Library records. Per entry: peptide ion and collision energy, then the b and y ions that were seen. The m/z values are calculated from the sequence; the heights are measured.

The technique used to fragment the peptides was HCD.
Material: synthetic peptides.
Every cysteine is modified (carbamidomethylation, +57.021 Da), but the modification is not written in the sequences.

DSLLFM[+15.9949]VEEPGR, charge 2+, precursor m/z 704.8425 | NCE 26
1. 175.1190, 2 (y(1))
2. 203.0663, 5 (b(2))
3. 232.1404, 2 (y(2))
4. 316.1503, 54 (b(3))
5. 329.1932, 59 (y(3))
6. 417.1947, 5 (y(7)^2)
7. 429.2344, 30 (b(4))
8. 458.2358, 29 (y(4))
9. 490.7289, 21 (y(8)^2)
10. 547.2710, 16 (y(9)^2)
11. 576.3028, 9 (b(5))
12. 587.2784, 38 (y(5))
13. 603.8130, 11 (y(10)^2)
14. 686.3468, 37 (y(6))
15. 723.3382, 10 (b(6))
16. 822.4066, 7 (b(7))
17. 833.3822, 55 (y(7))
18. 951.4492, 5 (b(8))
19. 980.4506, 100 (y(8))
20. 1080.4918, 6 (b(9))
21. 1093.5347, 26 (y(9))
22. 1206.6188, 2 (y(10))

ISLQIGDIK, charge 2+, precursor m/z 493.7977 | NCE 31
1. 147.1128, 16 (y(1))
2. 201.1234, 46 (b(2))
3. 260.1969, 51 (y(2))
4. 314.2074, 2 (b(3))
5. 337.1976, 2 (y(6)^2)
6. 375.2238, 6 (y(3))
7. 393.7396, 5 (y(7)^2)
8. 432.2453, 36 (y(4))
9. 442.2660, 11 (b(4))
10. 545.3293, 63 (y(5))
11. 555.3501, 1 (b(5))
12. 612.3715, 2 (b(6))
13. 673.3879, 37 (y(6))
14. 727.3985, 4 (b(7))
15. 786.4720, 59 (y(7))
16. 873.5040, 100 (y(8))

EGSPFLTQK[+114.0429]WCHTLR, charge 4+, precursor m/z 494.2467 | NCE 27
1. 175.1190, 6 (y(1))
2. 187.0713, 3 (b(2))
3. 263.6584, 2 (y(4)^2)
4. 288.2030, 3 (y(2))
5. 343.6738, 6 (y(5)^2)
6. 372.1907, 4 (y(7)^3)
7. 389.2507, 8 (y(3))
8. 414.8769, 5 (y(8)^3)
9. 436.7134, 17 (y(6)^2)
10. 448.5594, 28 (y(9)^3)
11. 486.2541, 16 (y(10)^3)
12. 518.2245, 7 (b(5))
13. 526.3096, 9 (y(4))
14. 535.2769, 15 (y(11)^3)
15. 557.7823, 43 (y(7)^2)
16. 567.6278, 100 (y(12)^3)
17. 596.6385, 3 (y(13)^3)
18. 621.8116, 21 (y(8)^2)
19. 631.3086, 4 (b(6))
20. 672.3355, 69 (y(9)^2)
21. 686.3403, 15 (y(5))
22. 728.8775, 26 (y(10)^2)
23. 802.4117, 16 (y(11)^2)
24. 850.9381, 3 (y(12)^2)
25. 872.4196, 8 (y(6))

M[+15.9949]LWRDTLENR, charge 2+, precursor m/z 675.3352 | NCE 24
1. 175.1190, 21 (y(1))
2. 289.1619, 100 (y(2))
3. 447.2061, 4 (b(3))
4. 545.2755, 5 (y(8)^2)
5. 603.3072, 8 (b(4))
6. 632.3362, 51 (y(5))
7. 718.3341, 38 (b(5))
8. 747.3632, 11 (y(6))
9. 932.4658, 8 (b(7))
10. 1061.5084, 68 (b(8))
11. 1175.5514, 12 (b(9))

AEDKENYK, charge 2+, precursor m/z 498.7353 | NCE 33
1. 147.1128, 77 (y(1))
2. 201.0870, 54 (b(2))
3. 310.1761, 21 (y(2))
4. 398.6954, 38 (y(6)^2)
5. 424.2191, 27 (y(3))
6. 553.2617, 48 (y(4))
7. 681.3566, 34 (y(5))
8. 796.3835, 100 (y(6))
9. 925.4261, 17 (y(7))

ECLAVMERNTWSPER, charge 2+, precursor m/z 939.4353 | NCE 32
1. 175.1190, 100 (y(1))
2. 290.0805, 45 (b(2))
3. 401.2143, 37 (y(3))
4. 403.1646, 30 (b(3))
5. 474.2017, 30 (b(4))
6. 488.2463, 38 (y(4))
7. 523.2623, 55 (y(8)^2)
8. 674.3256, 12 (y(5))
9. 738.3566, 8 (y(12)^2)
10. 775.3734, 10 (y(6))
11. 874.9140, 75 (y(14)^2)
12. 889.4163, 27 (y(7))
13. 1204.5449, 7 (b(10))
14. 1390.6243, 13 (b(11))
15. 1477.6562, 21 (b(12))

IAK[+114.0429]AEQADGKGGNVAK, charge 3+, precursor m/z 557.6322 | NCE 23
1. 147.1128, 5 (y(1))
2. 185.1284, 21 (b(2))
3. 218.1499, 2 (y(2))
4. 365.7140, 28 (y(8)^2)
5. 378.2060, 2 (b(6)^2)
6. 423.2274, 3 (y(9)^2)
7. 427.2664, 34 (b(3))
8. 458.7460, 3 (y(10)^2)
9. 471.2380, 2 (b(8)^2)
10. 498.3035, 6 (b(4))
11. 522.7753, 6 (y(11)^2)
12. 545.3042, 11 (y(6))
13. 563.7962, 3 (b(10)^2)
14. 587.2966, 20 (y(12)^2)
15. 622.8151, 100 (y(13)^2)
16. 627.3461, 3 (b(5))
17. 677.8391, 2 (b(13)^2)
18. 727.3734, 6 (b(14)^2)
19. 730.4206, 4 (y(8))
20. 743.8840, 96 (y(14)^2)
21. 755.4046, 3 (b(6))
22. 762.8919, 13 (b(15)^2)
23. 779.4026, 54 (y(15)^2)
24. 826.4418, 2 (b(7))
25. 845.4476, 2 (y(9))
26. 941.4687, 9 (b(8))
27. 998.4902, 1 (b(9))

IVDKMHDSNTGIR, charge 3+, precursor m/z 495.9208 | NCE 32
1. 175.1190, 12 (y(1))
2. 213.1598, 12 (b(2))
3. 345.2245, 9 (y(3))
4. 420.2076, 4 (b(7)^2)
5. 446.2722, 10 (y(4))
6. 450.2201, 30 (y(8)^2)
7. 515.7404, 19 (y(9)^2)
8. 560.3151, 11 (y(5))
9. 579.7878, 34 (y(10)^2)
10. 587.3221, 3 (b(5))
11. 637.3013, 100 (y(11)^2)
12. 647.3471, 34 (y(6))
13. 686.8355, 84 (y(12)^2)
14. 762.3741, 43 (y(7))
15. 899.4330, 43 (y(8))
16. 1030.4735, 18 (y(9))

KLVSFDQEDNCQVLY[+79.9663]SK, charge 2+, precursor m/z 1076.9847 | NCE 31
1. 147.1128, 10 (y(1))
2. 234.1448, 37 (y(2))
3. 242.1863, 6 (b(2))
4. 341.2547, 39 (b(3))
5. 428.2867, 6 (b(4))
6. 477.1745, 100 (y(3))
7. 575.3552, 17 (b(5))
8. 590.2585, 94 (y(4))
9. 668.7955, 5 (b(11)^2)
10. 689.3270, 30 (y(5))
11. 690.3821, 37 (b(6))
12. 732.8248, 4 (b(12)^2)
13. 818.4407, 5 (b(7))
14. 947.4833, 12 (b(8))
15. 977.4162, 5 (y(7))
16. 1062.5103, 21 (b(9))
17. 1091.4591, 21 (y(8))
18. 1176.5531, 6 (b(10))
19. 1206.4861, 21 (y(9))
20. 1335.5287, 6 (y(10))
21. 1336.5837, 13 (b(11))
22. 1464.6423, 6 (b(12))
23. 1563.7108, 12 (b(13))
24. 1578.6141, 10 (y(12))
25. 1676.7948, 6 (b(14))
26. 1812.7146, 5 (y(14))

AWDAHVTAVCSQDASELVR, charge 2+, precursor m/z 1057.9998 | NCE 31
1. 175.1190, 18 (y(1))
2. 258.1237, 3 (b(2))
3. 274.1874, 3 (y(2))
4. 373.1506, 23 (b(3))
5. 387.2714, 11 (y(3))
6. 444.1878, 4 (b(4))
7. 581.2466, 75 (b(5))
8. 674.3832, 29 (y(6))
9. 680.3151, 62 (b(6))
10. 781.3628, 22 (b(7))
11. 789.4101, 3 (y(7))
12. 836.4096, 26 (y(15)^2)
13. 852.3999, 17 (b(8))
14. 871.9282, 6 (y(16)^2)
15. 917.4687, 3 (y(8))
16. 929.4416, 3 (y(17)^2)
17. 951.4683, 14 (b(9))
18. 1004.5007, 19 (y(9))
19. 1164.5314, 54 (y(10))
20. 1263.5997, 30 (y(11))
21. 1334.6368, 31 (y(12))
22. 1435.6846, 100 (y(13))
23. 1534.7529, 40 (y(14))
24. 1671.8119, 4 (y(15))

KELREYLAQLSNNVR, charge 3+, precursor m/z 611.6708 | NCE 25
1. 351.6983, 16 (y(6)^2)
2. 415.7276, 11 (y(7)^2)
3. 466.7636, 32 (b(7)^2)
4. 502.2732, 58 (y(4))
5. 566.3115, 100 (b(9)^2)
6. 589.3052, 95 (y(5))
7. 622.8535, 79 (b(10)^2)
8. 666.3695, 11 (b(11)^2)
9. 702.3893, 63 (y(6))
10. 788.4337, 11 (y(13)^2)
11. 830.4479, 32 (y(7))
12. 852.9550, 47 (y(14)^2)
13. 901.4850, 16 (y(8))
14. 1003.5571, 16 (b(8))

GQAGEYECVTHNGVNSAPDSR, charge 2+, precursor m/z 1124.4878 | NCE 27
1. 262.1510, 100 (y(2))
2. 474.2307, 56 (y(4))
3. 545.2678, 11 (y(5))
4. 632.2998, 11 (y(6))
5. 746.3428, 22 (y(7))
6. 902.4326, 22 (y(9))
7. 903.3972, 33 (y(16)^2)
8. 996.4293, 22 (y(18)^2)
9. 1016.4756, 33 (y(10))
10. 1031.9478, 22 (y(19)^2)
11. 1153.5344, 22 (y(11))
12. 1232.5001, 11 (b(11))
13. 1254.5822, 33 (y(12))
14. 1346.5430, 11 (b(12))
15. 1513.6813, 11 (y(14))
16. 1774.7450, 11 (b(17))
17. 1986.8246, 22 (b(19))

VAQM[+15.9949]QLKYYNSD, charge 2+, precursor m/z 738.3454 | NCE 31
1. 171.1128, 66 (b(2))
2. 221.0768, 100 (y(2))
3. 299.1714, 69 (b(3))
4. 335.1198, 62 (y(3))
5. 446.2068, 36 (b(4))
6. 489.7575, 31 (b(8)^2)
7. 498.1831, 23 (y(4))
8. 574.2654, 29 (b(5))
9. 653.2926, 26 (y(10)^2)
10. 687.3494, 72 (b(6))
11. 789.3414, 86 (y(6))
12. 902.4254, 34 (y(7))
13. 978.5077, 74 (b(8))
14. 1141.5710, 50 (b(9))
15. 1177.5194, 55 (y(9))

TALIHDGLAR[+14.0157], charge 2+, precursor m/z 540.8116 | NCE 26
1. 173.0921, 21 (b(2))
2. 189.1346, 5 (y(1))
3. 260.1717, 2 (y(2))
4. 286.1761, 57 (b(3))
5. 341.6852, 44 (y(6)^2)
6. 398.2272, 37 (y(7)^2)
7. 399.2602, 11 (b(4))
8. 430.2773, 18 (y(4))
9. 454.7693, 56 (y(8)^2)
10. 490.2878, 13 (y(9)^2)
11. 536.3191, 9 (b(5))
12. 545.3042, 37 (y(5))
13. 651.3461, 7 (b(6))
14. 682.3631, 100 (y(6))
15. 795.4471, 34 (y(7))
16. 821.4516, 2 (b(8))
17. 892.4887, 3 (b(9))
18. 908.5312, 11 (y(8))